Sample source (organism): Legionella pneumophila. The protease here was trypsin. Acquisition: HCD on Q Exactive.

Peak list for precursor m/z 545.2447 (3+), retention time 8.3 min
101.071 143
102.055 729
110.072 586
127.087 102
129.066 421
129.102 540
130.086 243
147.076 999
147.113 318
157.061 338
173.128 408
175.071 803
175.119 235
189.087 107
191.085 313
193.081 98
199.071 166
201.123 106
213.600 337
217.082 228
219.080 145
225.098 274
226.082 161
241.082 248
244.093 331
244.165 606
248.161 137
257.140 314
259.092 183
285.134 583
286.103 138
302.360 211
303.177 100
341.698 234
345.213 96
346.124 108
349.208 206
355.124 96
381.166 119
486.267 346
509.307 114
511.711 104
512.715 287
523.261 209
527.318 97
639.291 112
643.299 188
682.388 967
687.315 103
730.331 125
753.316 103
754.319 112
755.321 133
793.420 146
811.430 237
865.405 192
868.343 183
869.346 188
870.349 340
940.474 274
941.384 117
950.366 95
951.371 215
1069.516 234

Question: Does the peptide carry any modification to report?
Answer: Negative.

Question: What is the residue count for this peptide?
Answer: 15 amino acid residues.

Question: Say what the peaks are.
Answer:
147.113,y1+
248.161,y2+
349.208,y3+
486.267,y4+
682.388,y6+
341.698,y6++
811.430,y7+
940.474,y8+
1069.516,y9+
643.299,y11++
730.331,y13++
175.071,b2+
129.102,y1-H2O+
130.086,y1-NH3+
793.420,y7-H2O+
157.061,b2-H2O+
244.093,b3-H2O+
147.076,a2+
189.087,int SE-CO
199.071,int SE-H2O
217.082,int SE
241.082,int EE-H2O
259.092,int EE
346.124,int SEE
102.055,immonium E
110.072,immonium H

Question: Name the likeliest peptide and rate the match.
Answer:
* SSSSSEEEEPVHTTK: 99%

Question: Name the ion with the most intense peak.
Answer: The peak at m/z 147.076 is assigned to a2+, which represents the first 2 residues (SS), charge 1+, minus CO.